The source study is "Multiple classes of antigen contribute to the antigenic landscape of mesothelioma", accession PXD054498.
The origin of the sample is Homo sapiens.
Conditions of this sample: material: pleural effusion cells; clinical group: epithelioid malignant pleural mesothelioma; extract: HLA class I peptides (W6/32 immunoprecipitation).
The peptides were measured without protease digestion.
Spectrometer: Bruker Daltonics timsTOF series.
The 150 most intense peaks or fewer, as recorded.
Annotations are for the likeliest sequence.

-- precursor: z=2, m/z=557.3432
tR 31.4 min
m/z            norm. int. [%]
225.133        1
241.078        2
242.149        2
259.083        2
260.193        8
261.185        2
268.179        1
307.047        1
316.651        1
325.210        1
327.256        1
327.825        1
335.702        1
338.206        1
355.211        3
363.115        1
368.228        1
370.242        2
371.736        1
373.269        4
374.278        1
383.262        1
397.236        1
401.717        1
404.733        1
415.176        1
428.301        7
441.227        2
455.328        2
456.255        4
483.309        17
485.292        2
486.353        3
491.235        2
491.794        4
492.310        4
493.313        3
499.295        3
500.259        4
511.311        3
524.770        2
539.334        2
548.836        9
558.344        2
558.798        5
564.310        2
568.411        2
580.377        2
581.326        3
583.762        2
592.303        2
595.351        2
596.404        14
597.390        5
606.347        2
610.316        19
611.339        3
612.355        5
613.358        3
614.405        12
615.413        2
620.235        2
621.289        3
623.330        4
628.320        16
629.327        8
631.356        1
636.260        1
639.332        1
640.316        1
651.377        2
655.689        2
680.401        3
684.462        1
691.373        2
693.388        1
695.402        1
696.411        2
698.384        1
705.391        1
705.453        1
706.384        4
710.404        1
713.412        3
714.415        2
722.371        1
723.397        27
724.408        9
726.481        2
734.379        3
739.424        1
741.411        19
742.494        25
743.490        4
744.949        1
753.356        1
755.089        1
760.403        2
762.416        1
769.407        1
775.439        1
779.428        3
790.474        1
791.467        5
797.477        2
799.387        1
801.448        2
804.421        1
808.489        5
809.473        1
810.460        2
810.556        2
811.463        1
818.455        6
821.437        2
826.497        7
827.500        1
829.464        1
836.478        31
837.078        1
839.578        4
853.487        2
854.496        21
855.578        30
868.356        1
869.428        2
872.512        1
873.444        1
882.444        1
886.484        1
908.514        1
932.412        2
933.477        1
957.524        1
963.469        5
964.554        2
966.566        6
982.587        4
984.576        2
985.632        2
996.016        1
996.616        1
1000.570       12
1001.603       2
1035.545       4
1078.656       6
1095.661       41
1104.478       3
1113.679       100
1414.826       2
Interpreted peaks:
  241.078 b2-H2O
  242.149 QI internal
  259.083 b2
  260.193 y2
  370.242 LKQ internal
  373.269 y3
  374.278 y3 13C
  428.301 y7^2
  486.353 y4
  491.794 b8^2
  500.259 b4
  548.836 p-NH3^2
  597.390 y5-NH3
  610.316 b5-H2O
  614.405 y5
  615.413 y5 13C
  628.320 b5
  629.327 b5 13C
  713.412 a6
  714.415 a6 13C
  723.397 b6-H2O
  724.408 b6-H2O 13C
  741.411 b6
  742.494 y6
  743.490 y6 13C
  826.497 a7
  827.500 a7 13C
  836.478 b7-H2O
  854.496 b7
  855.578 y7
  964.554 b8-H2O
  982.587 b8
  1113.679 p
First choice: EELKQIIKL (confident, 99%)
Modifications: none; Explained intensity: 56%; Cleavages seen: 7 of 8; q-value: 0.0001; Taxon: Homo sapiens